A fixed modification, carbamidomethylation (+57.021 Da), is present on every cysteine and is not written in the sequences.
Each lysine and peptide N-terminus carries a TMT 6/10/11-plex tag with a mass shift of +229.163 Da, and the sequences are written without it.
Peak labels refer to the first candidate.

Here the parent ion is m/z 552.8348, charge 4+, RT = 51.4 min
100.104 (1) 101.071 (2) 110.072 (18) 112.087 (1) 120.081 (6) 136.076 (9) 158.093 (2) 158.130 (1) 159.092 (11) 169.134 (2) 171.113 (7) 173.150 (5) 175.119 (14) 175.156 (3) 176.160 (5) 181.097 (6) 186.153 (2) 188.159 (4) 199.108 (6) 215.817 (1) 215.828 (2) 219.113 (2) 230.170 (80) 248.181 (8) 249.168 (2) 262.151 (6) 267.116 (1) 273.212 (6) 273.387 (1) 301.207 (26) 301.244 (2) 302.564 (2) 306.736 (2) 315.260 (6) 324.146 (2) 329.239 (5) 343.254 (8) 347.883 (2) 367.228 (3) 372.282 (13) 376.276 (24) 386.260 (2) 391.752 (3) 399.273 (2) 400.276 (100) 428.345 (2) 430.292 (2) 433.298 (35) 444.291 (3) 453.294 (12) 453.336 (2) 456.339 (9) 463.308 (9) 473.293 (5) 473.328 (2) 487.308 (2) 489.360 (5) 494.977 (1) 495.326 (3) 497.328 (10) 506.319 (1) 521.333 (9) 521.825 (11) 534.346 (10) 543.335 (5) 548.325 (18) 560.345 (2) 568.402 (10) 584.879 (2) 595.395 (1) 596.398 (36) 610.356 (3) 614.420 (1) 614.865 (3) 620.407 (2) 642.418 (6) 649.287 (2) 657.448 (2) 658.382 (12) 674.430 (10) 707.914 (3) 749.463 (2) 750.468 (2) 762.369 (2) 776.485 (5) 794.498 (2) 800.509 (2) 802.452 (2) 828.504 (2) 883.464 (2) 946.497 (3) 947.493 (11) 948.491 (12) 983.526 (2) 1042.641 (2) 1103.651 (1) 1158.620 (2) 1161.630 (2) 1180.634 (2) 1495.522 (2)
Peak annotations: 376.276 [y1], 433.298 [y2], 548.325 [y3], 453.294 [y4^2], 1042.641 [y5], 521.825 [y5^2], 614.865 [y6^2], 658.382 [y7^2], 707.914 [y8^2], 301.207 [b1], 400.276 [b2], 497.328 [b3], 596.398 [b4], 794.498 [b6], 444.291 [y4-H2O^2], 776.485 [b6-H2O], 273.212 [a1], 372.282 [a2], 568.402 [a4], 171.113 [int(PT-CO)], 181.097 [int(PT-H2O)], 199.108 [int(PT)], 324.146 [int(WH)], 473.293 [int(KD)], 495.326 [int(HK)], 610.356 [int(HKD)], 110.072 [imm(H)], 159.092 [imm(W)], 230.170 [cleaved tag]
Peptide candidates:
1. AVPVPTVSWHKDGK - 0.99
Error: +3.0 ppm; Explained intensity: 65%; Bonds covered: 12 of 13; From protein: Titin (Ttn, A2ASS6); Observed mass: 2207.310 Da; Stretches of unproven order: P5-T6

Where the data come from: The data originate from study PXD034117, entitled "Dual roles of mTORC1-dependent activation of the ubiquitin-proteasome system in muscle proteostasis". Sample species: Mus musculus. Recorded for this sample: material: skeletal muscle. The peptides result from digestion with trypsin. Spectra from Q Exactive HF.